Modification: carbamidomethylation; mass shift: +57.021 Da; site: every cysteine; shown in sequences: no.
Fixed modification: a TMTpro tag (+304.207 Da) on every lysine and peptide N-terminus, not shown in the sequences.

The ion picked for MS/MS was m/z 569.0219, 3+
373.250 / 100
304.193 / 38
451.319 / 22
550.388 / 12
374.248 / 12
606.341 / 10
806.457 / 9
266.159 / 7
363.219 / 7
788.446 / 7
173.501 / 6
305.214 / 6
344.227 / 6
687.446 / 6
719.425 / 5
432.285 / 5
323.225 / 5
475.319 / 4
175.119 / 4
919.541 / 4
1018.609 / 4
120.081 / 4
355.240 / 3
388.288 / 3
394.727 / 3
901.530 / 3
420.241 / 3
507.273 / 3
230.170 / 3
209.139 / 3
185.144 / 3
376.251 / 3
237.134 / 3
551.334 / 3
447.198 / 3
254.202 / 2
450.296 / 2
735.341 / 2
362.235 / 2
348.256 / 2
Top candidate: DSVLSLVHVK
Match confidence: 99%
Other candidates: none found
Elemental formula: C65[13C]14H135N15[15N]4O21; Monoisotopic mass: 1704.0431 Da; Error: +0.5 ppm; Share of listed intensity explained: 30%; Cleavages seen: 9 of 9; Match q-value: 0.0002; Protein match: C-Jun-amino-terminal kinase-interacting protein 3 (Mapk8ip3, E9PSK7); Protein positions: 986-995; Taxon: Rattus norvegicus; Precursor neutral mass: 1704.044 Da; Residues whose order the peaks leave open: none
What each peak is:
| m/z | ion |
|---|---|
| 305.214 | cleaved tag |
| 344.227 | y3++ |
| 420.241 | b1 |
| 451.319 | y1 |
| 507.273 | b2 |
| 550.388 | y2 |
| 606.341 | b3 |
| 687.446 | y3 |
| 719.425 | b4 |
| 788.446 | b5-H2O |
| 806.457 | b5 |
| 901.530 | b6-H2O |
| 919.541 | b6 |
| 1018.609 | b7 |

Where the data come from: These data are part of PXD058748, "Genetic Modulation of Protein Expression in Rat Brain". The biological material was derived from Rattus norvegicus. Experimental condition: material: whole brain. Enzyme: trypsin. Acquired on Orbitrap Fusion with HCD.